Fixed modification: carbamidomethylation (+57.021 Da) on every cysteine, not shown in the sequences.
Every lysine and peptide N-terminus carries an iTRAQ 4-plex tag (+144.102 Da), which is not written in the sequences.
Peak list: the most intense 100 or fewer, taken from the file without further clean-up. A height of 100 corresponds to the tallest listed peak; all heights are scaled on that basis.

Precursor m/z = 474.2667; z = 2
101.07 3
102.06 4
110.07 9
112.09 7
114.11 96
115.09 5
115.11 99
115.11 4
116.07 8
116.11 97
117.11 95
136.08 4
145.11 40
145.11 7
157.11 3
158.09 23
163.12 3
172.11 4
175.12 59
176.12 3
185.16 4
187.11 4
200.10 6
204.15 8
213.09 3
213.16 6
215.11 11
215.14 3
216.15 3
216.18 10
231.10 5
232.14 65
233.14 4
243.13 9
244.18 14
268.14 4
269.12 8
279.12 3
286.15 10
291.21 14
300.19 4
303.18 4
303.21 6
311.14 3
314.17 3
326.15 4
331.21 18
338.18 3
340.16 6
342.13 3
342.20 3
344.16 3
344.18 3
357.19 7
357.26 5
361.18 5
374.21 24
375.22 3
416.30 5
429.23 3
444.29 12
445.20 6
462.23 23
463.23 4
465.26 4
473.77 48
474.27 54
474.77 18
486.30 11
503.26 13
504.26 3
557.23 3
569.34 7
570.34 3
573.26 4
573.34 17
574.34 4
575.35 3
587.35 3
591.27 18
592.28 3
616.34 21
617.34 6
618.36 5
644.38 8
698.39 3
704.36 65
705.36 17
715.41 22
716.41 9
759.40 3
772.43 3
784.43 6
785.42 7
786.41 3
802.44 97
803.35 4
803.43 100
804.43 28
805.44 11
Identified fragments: [(115.11, "reporter"), (116.11, "reporter"), (114.11, "reporter"), (117.11, "reporter"), (704.36, "y6"), (232.14, "y2"), (175.12, "y1"), (474.27, "precursor^2"), (145.11, "tag ion"), (462.23, "y4"), (158.09, "y1-17"), (591.27, "y5"), (474.77, "precursor^2 isotope"), (705.36, "y6 isotope"), (244.18, "b1"), (486.30, "b3"), (215.11, "y2-17"), (216.18, "a1"), (112.09, "R-17 immonium"), (569.34, "b4-18"), (445.20, "y4-17"), (361.18, "y3"), (357.26, "b2"), (573.26, "y5-18"), (233.14, "y2 isotope"), (102.06, "E immonium"), (115.11, "reporter"), (465.26, "precursor-18^2"), (463.23, "y4 isotope"), (592.28, "y5 isotope"), (587.35, "b4"), (157.11, "y1-18"), (344.16, "y3-17"), (176.12, "y1 isotope"), (570.34, "b4-18 isotope"), (698.39, "b5-18"), (344.18, "int LET")]
Suggested sequence: VLETEGR (near certain)
PTMs: only the fixed ones; Molecular formula: C37[13C]3H70N11[15N]O14; Theoretical neutral mass: 946.5205 Da; Error: -1.8 ppm; Share of listed intensity explained: 57%; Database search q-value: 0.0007; Source protein: Peroxisomal carnitine O-octanoyltransferase (Crot, Q9DC50); Location: 346-352; Precursor neutral mass: 946.519 Da; Order taken from the database: none

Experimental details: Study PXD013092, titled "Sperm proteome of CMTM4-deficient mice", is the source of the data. Organism(s): Mus musculus. Sample details: material: sperm; itraq mix: Cmtm4 knockout and wild type. Digestion was done with trypsin. Acquisition instrument: Q Exactive.